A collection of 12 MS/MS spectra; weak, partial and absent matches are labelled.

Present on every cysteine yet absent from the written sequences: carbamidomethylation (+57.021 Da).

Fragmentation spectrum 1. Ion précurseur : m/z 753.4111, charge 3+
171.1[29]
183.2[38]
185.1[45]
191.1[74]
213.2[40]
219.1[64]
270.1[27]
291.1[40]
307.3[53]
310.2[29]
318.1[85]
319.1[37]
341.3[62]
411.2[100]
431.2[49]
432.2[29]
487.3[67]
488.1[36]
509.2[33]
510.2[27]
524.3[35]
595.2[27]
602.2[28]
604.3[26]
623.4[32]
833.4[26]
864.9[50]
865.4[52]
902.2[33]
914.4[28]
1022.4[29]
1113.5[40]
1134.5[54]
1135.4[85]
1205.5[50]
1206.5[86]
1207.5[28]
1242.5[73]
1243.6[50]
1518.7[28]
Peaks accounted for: none made
Assignment: unknown

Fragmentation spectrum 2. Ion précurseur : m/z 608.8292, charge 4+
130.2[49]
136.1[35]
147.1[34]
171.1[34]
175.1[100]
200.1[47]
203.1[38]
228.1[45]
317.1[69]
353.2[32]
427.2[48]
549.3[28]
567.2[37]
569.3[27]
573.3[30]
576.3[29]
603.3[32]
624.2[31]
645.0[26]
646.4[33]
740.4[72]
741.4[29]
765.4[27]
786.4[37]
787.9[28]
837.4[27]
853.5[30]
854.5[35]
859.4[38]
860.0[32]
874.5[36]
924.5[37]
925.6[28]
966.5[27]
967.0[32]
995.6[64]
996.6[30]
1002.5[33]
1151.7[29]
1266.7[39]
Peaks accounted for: [(147.1, "y1 +K"), (603.3, "y5"), (740.4, "y6 +H"), (853.5, "y7 +L"), (427.2, "y7^2"), (924.5, "y8 +A"), (995.6, "y9 +A"), (1151.7, "y11 +GV"), (576.3, "y11^2"), (1266.7, "y12 +N[Deamidated]"), (787.9, "y15^2 +HAV"), (573.3, "y17^3 +GS"), (967.0, "y19^2 +TI"), (1002.5, "y20^2 +A"), (203.1, "b2 +MA"), (317.1, "b3 +N"), (175.1, "a2"), (859.4, "b9 or y17^2"), (741.4, "y6 isotope"), (996.6, "y9 isotope")]
Assignment: MANLATIGSHAVN[Deamidated]GVAALHTELLK
ID confidence: 0.90
Competing matches: none found
Monoisotopic mass: 2431.2893 Da
Taxon: Trichodesmium erythraeum

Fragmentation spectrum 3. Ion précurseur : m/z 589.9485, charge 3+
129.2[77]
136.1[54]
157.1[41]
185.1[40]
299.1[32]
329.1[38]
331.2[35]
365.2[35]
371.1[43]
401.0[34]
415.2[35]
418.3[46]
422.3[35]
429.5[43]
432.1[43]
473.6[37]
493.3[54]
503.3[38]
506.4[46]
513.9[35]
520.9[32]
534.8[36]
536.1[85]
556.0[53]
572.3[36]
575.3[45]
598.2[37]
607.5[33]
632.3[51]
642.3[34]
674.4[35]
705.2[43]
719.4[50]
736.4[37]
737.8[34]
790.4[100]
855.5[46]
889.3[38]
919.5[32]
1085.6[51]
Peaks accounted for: none made
Assignment: not identified

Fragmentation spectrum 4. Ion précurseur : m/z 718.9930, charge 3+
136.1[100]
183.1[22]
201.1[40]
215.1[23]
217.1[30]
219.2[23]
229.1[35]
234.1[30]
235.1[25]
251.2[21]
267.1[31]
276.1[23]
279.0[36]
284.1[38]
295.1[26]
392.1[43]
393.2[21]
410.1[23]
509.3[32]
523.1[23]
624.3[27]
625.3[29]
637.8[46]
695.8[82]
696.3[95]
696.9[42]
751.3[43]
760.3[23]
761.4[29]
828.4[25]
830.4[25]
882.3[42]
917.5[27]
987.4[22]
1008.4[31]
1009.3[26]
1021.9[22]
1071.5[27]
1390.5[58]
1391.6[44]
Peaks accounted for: [(234.1, "y2 +SK"), (509.3, "y4 +FQ"), (624.3, "y5 +D"), (828.4, "y7 +GF"), (1390.5, "y13"), (696.3, "y13^2"), (760.3, "y14^2 +E"), (882.3, "y16^2 +MI"), (1021.9, "y18^2 +DY"), (229.1, "b2 +ID"), (392.1, "b3 +Y"), (523.1, "b4 +M"), (217.1, "y2-NH3"), (201.1, "a2"), (136.1, "Y immonium"), (1391.6, "y13 isotope")]
Assignment: IDYMIEPGEVGTGFDFQSK + a sodium ion in place of a proton (+21.982 Da) (site open)
ID confidence: 0.90
Competing matches: none found
Taxon: Trichodesmium erythraeum

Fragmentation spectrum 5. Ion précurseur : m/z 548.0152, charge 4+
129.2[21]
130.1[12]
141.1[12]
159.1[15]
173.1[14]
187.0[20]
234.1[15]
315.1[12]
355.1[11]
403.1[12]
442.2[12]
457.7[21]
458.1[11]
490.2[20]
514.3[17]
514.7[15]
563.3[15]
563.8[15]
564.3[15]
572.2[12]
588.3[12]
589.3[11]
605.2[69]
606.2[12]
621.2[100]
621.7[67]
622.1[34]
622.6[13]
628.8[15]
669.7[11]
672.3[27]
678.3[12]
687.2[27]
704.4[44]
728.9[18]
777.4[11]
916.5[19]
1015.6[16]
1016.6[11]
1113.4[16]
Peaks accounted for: [(403.1, "y4"), (490.2, "y5 +S"), (605.2, "y6 +D"), (704.4, "y7 +V"), (173.1, "b3^2 +KDT"), (777.4, "b7"), (457.7, "b8^2 +H"), (514.3, "b9^2 +L"), (563.8, "b10^2 +V"), (621.2, "b11^2 +D"), (315.1, "y3-NH3"), (588.3, "y6-NH3"), (687.2, "b12^2 or y7-NH3"), (606.2, "y6 isotope")]
Assignment: KDTETSN[Deamidated]HLVDMIVDSAGQK
ID confidence: 0.90
Competing matches: none found
Monoisotopic mass: 2188.0318 Da
Taxon: Trichodesmium erythraeum

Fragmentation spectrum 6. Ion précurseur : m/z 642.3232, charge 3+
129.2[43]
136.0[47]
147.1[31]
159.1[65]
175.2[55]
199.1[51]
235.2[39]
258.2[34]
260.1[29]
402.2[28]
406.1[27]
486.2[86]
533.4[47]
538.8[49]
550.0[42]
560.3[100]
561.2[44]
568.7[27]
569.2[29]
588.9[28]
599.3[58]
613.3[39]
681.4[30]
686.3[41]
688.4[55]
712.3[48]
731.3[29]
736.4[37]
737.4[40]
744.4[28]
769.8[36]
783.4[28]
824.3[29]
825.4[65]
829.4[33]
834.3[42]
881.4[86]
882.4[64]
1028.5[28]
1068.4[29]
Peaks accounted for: [(175.2, "y1 +R"), (737.4, "y7"), (824.3, "y8 +S"), (881.4, "y9 +G"), (1028.5, "y10 +F"), (834.3, "y17^2"), (159.1, "b2 +TG"), (258.2, "b3 +V"), (825.4, "b9"), (744.4, "b17^2"), (136.0, "Y immonium")]
Assignment: TGVVVTPGNAFGSGGEGYVR at M+1
ID confidence: 0.90
Competing matches: none found
Monoisotopic mass: 1922.9486 Da
Taxon: Trichodesmium erythraeum

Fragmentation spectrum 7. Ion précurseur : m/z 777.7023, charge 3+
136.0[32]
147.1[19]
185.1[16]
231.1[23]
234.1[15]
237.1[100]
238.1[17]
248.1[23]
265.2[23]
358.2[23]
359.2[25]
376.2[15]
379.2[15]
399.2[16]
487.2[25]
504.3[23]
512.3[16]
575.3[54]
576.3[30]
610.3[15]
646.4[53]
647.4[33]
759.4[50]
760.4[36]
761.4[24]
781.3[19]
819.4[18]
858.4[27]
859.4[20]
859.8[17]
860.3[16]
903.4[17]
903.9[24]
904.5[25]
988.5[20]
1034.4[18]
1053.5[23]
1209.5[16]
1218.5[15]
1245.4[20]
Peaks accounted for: [(147.1, "y1 +K"), (248.1, "y2 +T"), (376.2, "y3 +Q"), (504.3, "y4 +Q"), (575.3, "y5 +A"), (646.4, "y6 +A"), (759.4, "y7 +L"), (858.4, "y8 +V"), (859.8, "y16^2"), (903.9, "y17^2 +S"), (1034.4, "y19^2 +NF"), (265.2, "b2 +TY"), (379.2, "b3 +N"), (904.5, "b8"), (1245.4, "b11 +D[Cation:Na]GF"), (231.1, "y2-NH3"), (358.2, "y3-H2O"), (359.2, "y3-NH3"), (487.2, "y4-NH3"), (237.1, "a2"), (136.0, "Y immonium")]
Assignment: TYNFSGFSDGFVEVLAAQQTK, carrying a sodium ion in place of a proton (+21.982 Da) at an undetermined site
ID confidence: 0.90
Competing matches: none found
Taxon: Trichodesmium erythraeum

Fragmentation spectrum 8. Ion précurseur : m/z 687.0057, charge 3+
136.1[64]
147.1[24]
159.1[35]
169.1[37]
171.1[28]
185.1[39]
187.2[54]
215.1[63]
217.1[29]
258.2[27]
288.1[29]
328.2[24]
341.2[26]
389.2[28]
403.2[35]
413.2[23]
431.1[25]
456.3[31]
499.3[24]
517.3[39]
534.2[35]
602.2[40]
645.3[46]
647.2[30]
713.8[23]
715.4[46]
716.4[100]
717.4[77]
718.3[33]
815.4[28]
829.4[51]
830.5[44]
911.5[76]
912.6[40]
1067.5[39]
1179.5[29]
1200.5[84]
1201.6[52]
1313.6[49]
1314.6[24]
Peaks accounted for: [(147.1, "y1 +K"), (389.2, "y3 +LE"), (517.3, "y4 +Q"), (645.3, "y5 +Q"), (716.4, "y6 +A"), (829.4, "y7 +I"), (1200.5, "y10 +GE[Cation:Na]Y"), (1313.6, "y11 +I"), (713.8, "y12^2 +L"), (815.4, "y14^2 +AM"), (215.1, "b2 +VD"), (431.1, "b4 +TD"), (1067.5, "b10"), (534.2, "b10^2"), (258.2, "y2-H2O"), (499.3, "y4-H2O"), (413.2, "b4-H2O"), (187.2, "a2"), (288.1, "a3"), (136.1, "Y immonium"), (1201.6, "y10 isotope"), (1314.6, "y11 isotope")]
Assignment: VDTDAMLIGEYIAQQLEK with a sodium ion in place of a proton (+21.982 Da); the site is not settled
ID confidence: 0.90
Competing matches: none found
Taxon: Trichodesmium erythraeum

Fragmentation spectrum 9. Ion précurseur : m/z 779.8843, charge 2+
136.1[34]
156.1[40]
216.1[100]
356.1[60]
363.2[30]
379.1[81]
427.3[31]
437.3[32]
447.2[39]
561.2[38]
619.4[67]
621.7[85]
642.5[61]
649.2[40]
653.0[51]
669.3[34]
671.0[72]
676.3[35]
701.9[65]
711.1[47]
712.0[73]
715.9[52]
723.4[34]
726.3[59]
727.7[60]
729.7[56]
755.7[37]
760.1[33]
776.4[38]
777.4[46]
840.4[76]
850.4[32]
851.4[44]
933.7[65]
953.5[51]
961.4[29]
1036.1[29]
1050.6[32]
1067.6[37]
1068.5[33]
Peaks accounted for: [(156.1, "y1 +H"), (356.1, "y3 +SL"), (427.3, "y4 +A"), (669.3, "y6 +NQ"), (726.3, "y7 +G"), (840.4, "y8 +N"), (953.5, "y9 +I"), (1067.6, "y10 +N"), (216.1, "b2 +TN"), (379.1, "b3 +Y"), (136.1, "Y immonium")]
Assignment: TNYININGNQASLH
ID confidence: 0.99
Competing matches: none found
Monoisotopic mass: 1557.7536 Da
Taxon: Trichodesmium erythraeum

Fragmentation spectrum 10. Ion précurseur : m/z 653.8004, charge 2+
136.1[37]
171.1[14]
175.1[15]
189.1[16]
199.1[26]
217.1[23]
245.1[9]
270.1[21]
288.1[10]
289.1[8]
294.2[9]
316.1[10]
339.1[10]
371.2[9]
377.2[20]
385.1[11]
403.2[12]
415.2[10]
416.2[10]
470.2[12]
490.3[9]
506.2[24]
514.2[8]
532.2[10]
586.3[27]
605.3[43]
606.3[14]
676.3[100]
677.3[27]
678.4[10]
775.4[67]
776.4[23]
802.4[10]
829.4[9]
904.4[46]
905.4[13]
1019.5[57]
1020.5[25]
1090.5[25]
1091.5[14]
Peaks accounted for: [(175.1, "y1 +R"), (377.2, "y3 +AM"), (506.2, "y4 +E"), (605.3, "y5 +V"), (676.3, "y6 +A"), (339.1, "y6^2"), (775.4, "y7 +V"), (904.4, "y8 +E"), (1019.5, "y9 +D"), (1090.5, "y10 +A"), (217.1, "b2 +N[Deamidated]T"), (288.1, "b3 +A"), (403.2, "b4 +D"), (532.2, "b5 +E"), (199.1, "b2-H2O"), (270.1, "b3-H2O"), (385.1, "b4-H2O"), (514.2, "b5-H2O"), (189.1, "a2"), (606.3, "y5 isotope"), (677.3, "y6 isotope"), (776.4, "y7 isotope"), (905.4, "y8 isotope"), (1020.5, "y9 isotope"), (1091.5, "y10 isotope")]
Assignment: N[Deamidated]TADEVAVEAMR
ID confidence: 0.98
Competing matches: none found
Monoisotopic mass: 1305.5871 Da
Taxon: Trichodesmium erythraeum

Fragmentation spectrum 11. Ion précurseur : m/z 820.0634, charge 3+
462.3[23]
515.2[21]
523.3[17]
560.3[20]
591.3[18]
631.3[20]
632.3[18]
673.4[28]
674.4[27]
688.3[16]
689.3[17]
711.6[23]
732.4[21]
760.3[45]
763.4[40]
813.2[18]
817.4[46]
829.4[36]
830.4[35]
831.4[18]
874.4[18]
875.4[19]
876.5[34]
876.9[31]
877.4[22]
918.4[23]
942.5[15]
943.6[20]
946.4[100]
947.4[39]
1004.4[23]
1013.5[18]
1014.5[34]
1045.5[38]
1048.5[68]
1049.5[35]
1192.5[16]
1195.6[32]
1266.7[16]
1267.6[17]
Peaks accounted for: [(462.3, "y4"), (591.3, "y5 +E"), (763.4, "y7 +TA"), (876.5, "y8 +I"), (1048.5, "y10 +N[Deamidated]G"), (1195.6, "y11 +F"), (1266.7, "y12 +A"), (515.2, "b5"), (689.3, "b7 +SS"), (760.3, "b8 +A"), (817.4, "b9 +G"), (946.4, "b10 +E"), (1045.5, "b11 +V"), (523.3, "b11^2"), (1192.5, "b12 +M[Oxidation]"), (732.4, "a8"), (918.4, "a10"), (947.4, "b10 isotope")]
Assignment: RGETASSAGEVM[Oxidation]AFN[Deamidated]GITAETLTK
ID confidence: 0.95
Competing matches: none found
Monoisotopic mass: 2457.1693 Da
Taxon: Trichodesmium erythraeum

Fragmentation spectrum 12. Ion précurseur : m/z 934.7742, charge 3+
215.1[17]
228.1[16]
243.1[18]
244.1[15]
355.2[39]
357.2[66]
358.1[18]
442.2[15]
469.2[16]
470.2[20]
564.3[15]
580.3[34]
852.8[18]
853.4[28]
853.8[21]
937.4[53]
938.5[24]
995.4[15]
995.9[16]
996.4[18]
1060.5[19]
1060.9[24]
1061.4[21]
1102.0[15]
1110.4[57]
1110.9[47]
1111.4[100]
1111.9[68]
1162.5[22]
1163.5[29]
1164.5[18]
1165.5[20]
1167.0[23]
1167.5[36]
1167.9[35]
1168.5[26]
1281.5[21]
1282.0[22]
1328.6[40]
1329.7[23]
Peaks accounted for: [(580.3, "y4"), (1162.5, "y10"), (995.9, "y18^2"), (1060.5, "y19^2 +E"), (1110.4, "y20^2 +T"), (1167.0, "y21^2 +I"), (243.1, "b2 +IE"), (357.2, "b3 +N"), (470.2, "b4 +L"), (1111.9, "b21^2"), (215.1, "a2"), (442.2, "a4"), (1102.0, "y20-NH3^2 or y20-H2O^2"), (358.1, "b3 isotope")]
Assignment: IENLITEAVDFATNSPEPGSDELYR + a sodium ion in place of a proton (+21.982 Da) (site open)
ID confidence: 0.40
Competing matches: none found

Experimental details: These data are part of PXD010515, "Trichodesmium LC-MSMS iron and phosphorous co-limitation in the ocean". Sample from Trichodesmium erythraeum IMS101. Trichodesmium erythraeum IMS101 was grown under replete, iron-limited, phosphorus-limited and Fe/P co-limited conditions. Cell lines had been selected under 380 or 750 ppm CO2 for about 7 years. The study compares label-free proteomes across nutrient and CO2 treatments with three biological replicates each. Conditions of this sample: strain: IMS101. Digestion enzyme: trypsin. Instrument: Orbitrap Fusion. Expect fragment mass errors of up to 0.5 m/z.